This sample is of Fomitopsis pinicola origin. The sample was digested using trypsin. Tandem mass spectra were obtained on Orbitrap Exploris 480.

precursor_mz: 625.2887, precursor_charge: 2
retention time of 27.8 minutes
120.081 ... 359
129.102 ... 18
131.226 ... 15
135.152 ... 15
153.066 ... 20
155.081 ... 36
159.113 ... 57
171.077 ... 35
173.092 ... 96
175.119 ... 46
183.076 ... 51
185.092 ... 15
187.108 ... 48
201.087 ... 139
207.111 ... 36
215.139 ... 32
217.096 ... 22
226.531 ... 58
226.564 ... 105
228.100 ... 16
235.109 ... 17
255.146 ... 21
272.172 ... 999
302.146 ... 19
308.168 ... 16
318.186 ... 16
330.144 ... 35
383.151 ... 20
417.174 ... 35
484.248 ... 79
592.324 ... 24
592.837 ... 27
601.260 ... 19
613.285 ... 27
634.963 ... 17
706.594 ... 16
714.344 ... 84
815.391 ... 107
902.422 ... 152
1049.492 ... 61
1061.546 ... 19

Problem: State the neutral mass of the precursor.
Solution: 1248.563 Da, calculated as (m/z − 1.00728) × 2.

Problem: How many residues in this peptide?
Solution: It has 11 residues.

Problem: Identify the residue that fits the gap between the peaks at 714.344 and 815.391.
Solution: Gap of 101.047 observed, consistent with residue mass 101.048 for threonine (T).

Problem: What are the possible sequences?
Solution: EAFSTTEPDPR - very high, 99%

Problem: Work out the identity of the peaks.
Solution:
175.119 y1
272.172 y2
484.248 y4
613.285 y5
714.344 y6
815.391 y7
902.422 y8
1049.492 y9
201.087 b2
255.146 y2-NH3
183.076 b2-H2O
330.144 b3-H2O
417.174 b4-H2O
173.092 a2
207.111 int. FS-CO
217.096 int. FS-H2O
235.109 int. FS
120.081 imm(F)